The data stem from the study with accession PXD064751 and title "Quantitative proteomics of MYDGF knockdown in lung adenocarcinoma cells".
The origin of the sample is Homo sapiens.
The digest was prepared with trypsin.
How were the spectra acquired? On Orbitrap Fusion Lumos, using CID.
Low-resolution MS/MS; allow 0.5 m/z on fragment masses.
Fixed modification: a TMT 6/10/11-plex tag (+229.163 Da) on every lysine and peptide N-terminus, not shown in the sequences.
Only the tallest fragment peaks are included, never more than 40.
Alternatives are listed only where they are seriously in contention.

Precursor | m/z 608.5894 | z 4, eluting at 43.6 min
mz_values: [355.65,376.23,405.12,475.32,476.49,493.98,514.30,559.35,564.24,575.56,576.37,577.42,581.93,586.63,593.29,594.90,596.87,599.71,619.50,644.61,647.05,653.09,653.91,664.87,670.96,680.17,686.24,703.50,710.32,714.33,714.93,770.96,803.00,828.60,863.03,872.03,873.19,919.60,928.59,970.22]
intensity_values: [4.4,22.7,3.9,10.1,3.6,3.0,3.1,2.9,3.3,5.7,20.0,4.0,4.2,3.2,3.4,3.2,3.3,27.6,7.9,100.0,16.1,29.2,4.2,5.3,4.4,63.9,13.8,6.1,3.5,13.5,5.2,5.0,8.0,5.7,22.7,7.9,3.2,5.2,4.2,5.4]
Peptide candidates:
1) FVD[Dehydrated]HVFDEQVIDSLTVK - 0.85
2) something else - 0.15
Modified residues: dehydration on D3
Monoisotopic mass: 2430.3201 Da
Precursor mass error: +3.5 ppm
Backbone bonds with an ion: 10 of 16
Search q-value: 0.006
From protein: Dolichyl-diphosphooligosaccharide--protein glycosyltransferase subunit 1 (RPN1, P04843)
Location: 355-371
Peak labels:
376.23	y1
475.32	y2
476.49	y2 M+1
559.35	y3-NH3
576.37	y3
577.42	y3 M+1
653.09	y15(3+)
664.87	b9(2+)
710.32	b4
714.33	b10(2+)
770.96	b11(2+)
803.00	y12-H2O(2+)
828.60	b12(2+)
863.03	b13-H2O(2+)
872.03	b13(2+)